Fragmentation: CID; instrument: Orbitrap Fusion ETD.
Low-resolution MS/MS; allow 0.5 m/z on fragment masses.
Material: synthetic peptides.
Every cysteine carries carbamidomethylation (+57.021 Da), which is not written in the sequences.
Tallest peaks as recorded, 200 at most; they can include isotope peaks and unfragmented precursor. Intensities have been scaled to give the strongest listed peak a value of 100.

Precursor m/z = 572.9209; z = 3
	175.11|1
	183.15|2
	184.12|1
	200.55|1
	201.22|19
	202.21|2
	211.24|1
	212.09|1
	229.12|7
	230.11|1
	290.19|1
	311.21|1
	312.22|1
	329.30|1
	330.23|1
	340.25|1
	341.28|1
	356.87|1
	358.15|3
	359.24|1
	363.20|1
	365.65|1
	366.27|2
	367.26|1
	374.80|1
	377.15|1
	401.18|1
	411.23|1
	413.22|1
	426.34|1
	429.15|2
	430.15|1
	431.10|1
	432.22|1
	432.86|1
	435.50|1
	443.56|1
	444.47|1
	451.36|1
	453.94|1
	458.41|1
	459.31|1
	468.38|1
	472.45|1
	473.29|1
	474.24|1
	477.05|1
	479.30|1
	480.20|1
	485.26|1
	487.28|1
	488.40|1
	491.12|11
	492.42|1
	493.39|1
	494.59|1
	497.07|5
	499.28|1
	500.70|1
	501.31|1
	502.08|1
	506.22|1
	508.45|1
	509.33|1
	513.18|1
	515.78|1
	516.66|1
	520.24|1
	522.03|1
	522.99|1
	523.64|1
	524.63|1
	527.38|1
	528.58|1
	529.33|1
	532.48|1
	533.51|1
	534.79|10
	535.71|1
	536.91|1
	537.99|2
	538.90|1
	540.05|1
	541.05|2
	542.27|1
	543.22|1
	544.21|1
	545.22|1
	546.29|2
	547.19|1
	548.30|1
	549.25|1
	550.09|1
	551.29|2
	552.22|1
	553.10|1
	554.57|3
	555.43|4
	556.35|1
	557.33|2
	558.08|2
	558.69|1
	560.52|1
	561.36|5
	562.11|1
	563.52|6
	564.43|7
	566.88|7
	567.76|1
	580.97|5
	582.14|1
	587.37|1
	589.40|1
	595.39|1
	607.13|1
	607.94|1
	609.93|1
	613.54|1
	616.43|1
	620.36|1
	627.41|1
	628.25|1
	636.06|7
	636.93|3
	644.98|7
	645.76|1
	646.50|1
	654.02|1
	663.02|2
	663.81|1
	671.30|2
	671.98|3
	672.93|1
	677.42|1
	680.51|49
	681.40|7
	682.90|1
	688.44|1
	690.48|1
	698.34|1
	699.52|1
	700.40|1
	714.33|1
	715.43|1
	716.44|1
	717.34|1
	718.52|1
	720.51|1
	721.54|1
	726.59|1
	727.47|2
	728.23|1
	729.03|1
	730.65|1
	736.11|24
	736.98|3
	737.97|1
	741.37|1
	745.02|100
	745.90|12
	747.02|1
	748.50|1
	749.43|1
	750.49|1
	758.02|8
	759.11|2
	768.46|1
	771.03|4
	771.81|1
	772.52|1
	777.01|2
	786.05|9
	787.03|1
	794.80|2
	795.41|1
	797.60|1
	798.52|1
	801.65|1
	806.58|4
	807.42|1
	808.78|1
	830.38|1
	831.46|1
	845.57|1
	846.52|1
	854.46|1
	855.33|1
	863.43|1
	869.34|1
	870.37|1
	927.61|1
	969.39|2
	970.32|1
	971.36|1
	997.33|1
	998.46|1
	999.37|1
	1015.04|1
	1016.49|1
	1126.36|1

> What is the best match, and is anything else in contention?
#1 DLEAQCHDQEKSEK (secure, 99%)

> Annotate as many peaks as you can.
a2 (201.22) | b2 (229.12) | b3 (358.15) | b3+i (359.24) | b4 (429.15) | b4+i (430.15) | y4 or y12-H2O³⁺ (491.12) | y12³⁺ (497.07) | y13³⁺ (534.79) | y9²⁺ (580.97) | y10²⁺ (644.98) | y11-H2O²⁺ (671.30) | y11²⁺ (680.51) | y12-H2O²⁺ or y12-NH3²⁺ (736.11) | y12²⁺ (745.02) | b13-H2O²⁺ (777.01) | b13²⁺ (786.05)

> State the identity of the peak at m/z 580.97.
m/z 580.97 is y9²⁺: the last 9 residues (CHDQEKSEK), charge 2+.

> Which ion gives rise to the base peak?
m/z 745.02, ion y12²⁺, the last 12 residues (EAQCHDQEKSEK), charge 2+.

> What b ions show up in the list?
b2, b3, b4 and b13.